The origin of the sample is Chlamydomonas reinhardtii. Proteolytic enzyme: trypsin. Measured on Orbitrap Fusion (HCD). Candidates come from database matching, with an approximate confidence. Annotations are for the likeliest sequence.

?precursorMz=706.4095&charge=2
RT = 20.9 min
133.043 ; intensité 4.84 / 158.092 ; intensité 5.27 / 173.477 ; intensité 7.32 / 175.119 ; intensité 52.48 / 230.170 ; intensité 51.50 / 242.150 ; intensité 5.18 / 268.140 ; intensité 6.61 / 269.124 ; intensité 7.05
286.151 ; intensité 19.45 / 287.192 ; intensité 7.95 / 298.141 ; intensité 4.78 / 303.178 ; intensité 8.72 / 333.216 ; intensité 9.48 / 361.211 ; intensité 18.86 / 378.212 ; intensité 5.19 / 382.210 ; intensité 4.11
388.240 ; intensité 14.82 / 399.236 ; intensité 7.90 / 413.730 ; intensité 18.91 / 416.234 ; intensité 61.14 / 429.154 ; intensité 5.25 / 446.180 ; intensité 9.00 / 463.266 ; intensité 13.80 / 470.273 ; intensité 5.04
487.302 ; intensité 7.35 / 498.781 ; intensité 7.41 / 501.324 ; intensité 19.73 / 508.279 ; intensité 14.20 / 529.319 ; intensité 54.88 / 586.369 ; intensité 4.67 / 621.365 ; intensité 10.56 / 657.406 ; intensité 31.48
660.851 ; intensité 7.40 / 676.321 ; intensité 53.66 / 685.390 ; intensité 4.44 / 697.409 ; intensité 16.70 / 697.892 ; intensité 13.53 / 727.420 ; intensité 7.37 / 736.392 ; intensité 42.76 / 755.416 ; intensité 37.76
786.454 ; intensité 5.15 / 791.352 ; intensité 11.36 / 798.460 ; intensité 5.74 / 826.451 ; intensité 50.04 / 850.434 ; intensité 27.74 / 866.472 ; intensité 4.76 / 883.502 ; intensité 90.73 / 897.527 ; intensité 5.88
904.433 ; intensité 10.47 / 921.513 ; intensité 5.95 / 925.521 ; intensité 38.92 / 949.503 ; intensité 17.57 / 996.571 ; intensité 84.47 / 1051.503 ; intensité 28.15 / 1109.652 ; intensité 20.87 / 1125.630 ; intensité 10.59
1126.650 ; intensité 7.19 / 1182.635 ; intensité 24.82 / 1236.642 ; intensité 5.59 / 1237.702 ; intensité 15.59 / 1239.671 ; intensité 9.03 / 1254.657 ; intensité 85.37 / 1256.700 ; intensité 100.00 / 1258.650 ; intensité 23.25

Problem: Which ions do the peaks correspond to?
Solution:
| m/z | ion |
|---|---|
| 158.092 | y1-NH3 |
| 175.119 | y1 |
| 230.170 | whole tag |
| 242.150 | internal LQ |
| 286.151 | y2-NH3 |
| 287.192 | b1 |
| 298.141 | internal PEA |
| 303.178 | y2 |
| 388.240 | a2 |
| 399.236 | y3-NH3 |
| 416.234 | b2 |
| 470.273 | y4-NH3 |
| 487.302 | y4 |
| 501.324 | a3 |
| 529.319 | b3 |
| 586.369 | y5 |
| 657.406 | y6 |
| 697.409 | p-H2O++ |
| 697.892 | p-NH3++ |
| 727.420 | a5 |
| 755.416 | b5 |
| 786.454 | y7 |
| 798.460 | a6 |
| 826.451 | b6 |
| 866.472 | y8-NH3 |
| 883.502 | y8 |
| 897.527 | a7 |
| 925.521 | b7 |
| 1109.652 | b9 |
| 1125.630 | y10 |
| 1237.702 | b10 |

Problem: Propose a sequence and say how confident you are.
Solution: {"[+229.1629]-GELPEAVALQR": 0.99}
Likely co-fragmented peptide: [+229.1629]-MFIDNVC[+57.0215]QR [z=2] - b2 508.279, b3 621.365, y5 676.321, b4 736.392, y6 791.352, b5 850.434, y7 904.433, b6 949.503, y8 1051.503